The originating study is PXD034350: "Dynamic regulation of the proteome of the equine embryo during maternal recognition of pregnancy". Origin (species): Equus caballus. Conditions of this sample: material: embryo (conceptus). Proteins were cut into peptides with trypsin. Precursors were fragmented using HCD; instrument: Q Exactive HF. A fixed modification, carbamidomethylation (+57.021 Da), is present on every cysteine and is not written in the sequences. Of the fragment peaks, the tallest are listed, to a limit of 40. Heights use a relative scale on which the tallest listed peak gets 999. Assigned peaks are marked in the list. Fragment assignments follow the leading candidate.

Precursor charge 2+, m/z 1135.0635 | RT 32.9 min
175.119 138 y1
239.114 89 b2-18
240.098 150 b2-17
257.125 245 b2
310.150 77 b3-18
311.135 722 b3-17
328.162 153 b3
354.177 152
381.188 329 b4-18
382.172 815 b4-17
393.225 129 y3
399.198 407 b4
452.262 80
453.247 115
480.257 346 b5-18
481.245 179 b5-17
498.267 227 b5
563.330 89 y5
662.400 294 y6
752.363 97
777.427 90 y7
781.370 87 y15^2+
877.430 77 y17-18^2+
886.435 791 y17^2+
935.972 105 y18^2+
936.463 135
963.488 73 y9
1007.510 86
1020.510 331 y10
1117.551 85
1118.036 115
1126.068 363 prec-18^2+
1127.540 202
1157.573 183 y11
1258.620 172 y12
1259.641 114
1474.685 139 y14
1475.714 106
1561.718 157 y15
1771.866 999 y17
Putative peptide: QQAAVPLSSETHGGEDVAVFAR
How sure: very strong, 99%
Next best: none
Elemental formula: C97H153N29O34; Intensity explained: 86%; Cleavages seen: 15 of 21; Order taken from the database: P6-L7, S9-E10, G14-E15, A18-V19, F20-A21